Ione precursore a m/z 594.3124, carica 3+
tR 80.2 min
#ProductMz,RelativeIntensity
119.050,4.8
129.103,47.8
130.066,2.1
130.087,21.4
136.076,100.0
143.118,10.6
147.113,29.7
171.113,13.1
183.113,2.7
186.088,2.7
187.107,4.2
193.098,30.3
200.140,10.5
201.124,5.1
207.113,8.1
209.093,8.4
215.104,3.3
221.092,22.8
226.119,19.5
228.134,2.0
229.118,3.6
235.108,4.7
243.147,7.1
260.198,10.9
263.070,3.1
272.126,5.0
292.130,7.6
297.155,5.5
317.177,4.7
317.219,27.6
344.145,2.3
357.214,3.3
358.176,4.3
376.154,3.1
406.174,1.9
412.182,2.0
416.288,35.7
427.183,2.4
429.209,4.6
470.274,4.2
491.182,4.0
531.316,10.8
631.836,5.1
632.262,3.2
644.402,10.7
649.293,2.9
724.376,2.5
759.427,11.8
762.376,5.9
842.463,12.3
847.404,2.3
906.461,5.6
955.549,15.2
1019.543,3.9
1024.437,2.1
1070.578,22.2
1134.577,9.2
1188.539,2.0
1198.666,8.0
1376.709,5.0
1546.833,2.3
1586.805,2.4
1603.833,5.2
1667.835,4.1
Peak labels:
129.10 y1-H2O
130.09 y1-NH3
136.08 immonium Y
143.12 a2
147.11 y1
171.11 b2
186.09 internal AN
187.11 internal DV-CO
193.10 internal GY-CO
201.12 internal DL-CO
207.11 internal YA-CO
215.10 internal DV
221.09 internal GY
229.12 internal DL
235.11 internal YA
243.15 internal NK
260.20 y2
263.07 internal M(ox)D
272.13 internal DVG
292.13 internal GYA
317.22 y3
344.15 internal DLD
357.21 internal KDL
358.18 internal NKD
376.15 internal DLM(ox)
406.17 internal GYAN
416.29 y4
429.21 internal ANKD
491.18 internal DLM(ox)D
531.32 y5
631.84 y11^2
644.40 y6
724.38 y13^2
759.43 y7
762.38 b7
842.46 y8-CH4SO
906.46 y8
955.55 y9-CH4SO
1019.54 y9
1070.58 y10-CH4SO
1134.58 y10
1198.67 y11-CH4SO
1376.71 y12
1603.83 y15-CH4SO
1667.84 y15
Candidate: IGYANKDLM(ox)DLDVGLK - 75%
Observed mass: 1779.915 Da

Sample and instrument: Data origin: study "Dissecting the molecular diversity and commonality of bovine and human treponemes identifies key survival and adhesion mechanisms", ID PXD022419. Conditions of this sample: organism: Treponema sp. T19; material: cell pellet. Proteolytic enzyme: trypsin. The data come from Q Exactive.